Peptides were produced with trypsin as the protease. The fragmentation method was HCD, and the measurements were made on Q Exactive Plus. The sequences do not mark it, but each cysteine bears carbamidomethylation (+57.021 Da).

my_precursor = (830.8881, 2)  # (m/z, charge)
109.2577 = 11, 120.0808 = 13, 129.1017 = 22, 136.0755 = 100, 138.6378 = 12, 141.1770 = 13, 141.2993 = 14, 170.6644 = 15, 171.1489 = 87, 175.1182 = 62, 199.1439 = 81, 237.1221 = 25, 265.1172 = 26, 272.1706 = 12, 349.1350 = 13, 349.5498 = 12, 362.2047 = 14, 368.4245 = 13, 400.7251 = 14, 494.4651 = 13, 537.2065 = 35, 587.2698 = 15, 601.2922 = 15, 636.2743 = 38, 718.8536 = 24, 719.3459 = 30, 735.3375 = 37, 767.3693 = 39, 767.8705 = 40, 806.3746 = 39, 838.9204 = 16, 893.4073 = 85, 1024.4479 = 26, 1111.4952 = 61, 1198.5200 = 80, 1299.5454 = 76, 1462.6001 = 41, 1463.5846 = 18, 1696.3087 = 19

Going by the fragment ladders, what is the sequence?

Precursor neutral mass is 1659.762 Da (m/z 830.8881, charge state 2+).

y series, C-terminal residue first, counted from water plus a proton (19.018):
y1 175.1182: +156.1004 = R
y? 537.2065: +362.0883 = residues left unassigned
y? 636.2743: +99.0678 = V
y? 735.3375: +99.0632 = V
y? 806.3746: +71.0371 = A
y? 893.4073: +87.0327 = S
y? 1024.4479: +131.0406 = M
y? 1111.4952: +87.0473 = S
y? 1198.5200: +87.0248 = S
Going from the last y ion to the whole peptide (MH+): 462.25 = residues left unassigned

With a proton (1.007) as the starting point, the b ladder from the N-terminus reads:
b2 199.1439: +198.1366 = possibly V + V
b3 362.2047: +163.0608 = Y

From b 362.2047, y 1198.5200 and the neutral mass: 101.05 = T

That gives [gap 198.1366]YTSSMSAVV[gap 362.0883]R; these steps do not settle the rest.

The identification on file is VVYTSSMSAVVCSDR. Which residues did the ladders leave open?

198.1366 = VV (calculated 198.137)
362.0883 = C[Carbamidomethyl]SD (calculated 362.090)
The peptide's calculated mass is 1659.760 Da.

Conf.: 99%
Peak identities:
* 136.0755 = immonium Y
* 171.1489 = a2
* 893.4073 = y8
* 199.1439 = b2
* 1198.5200 = y11
* 1299.5454 = y12
* 175.1182 = y1
* 1111.4952 = y10
* 1462.6001 = y13
* 806.3746 = y7
* 636.2743 = y5
* 735.3375 = y6
* 537.2065 = y4
* 265.1172 = internal-YT
* 1024.4479 = y9
* 237.1221 = internal-YT-CO
* 362.2047 = b3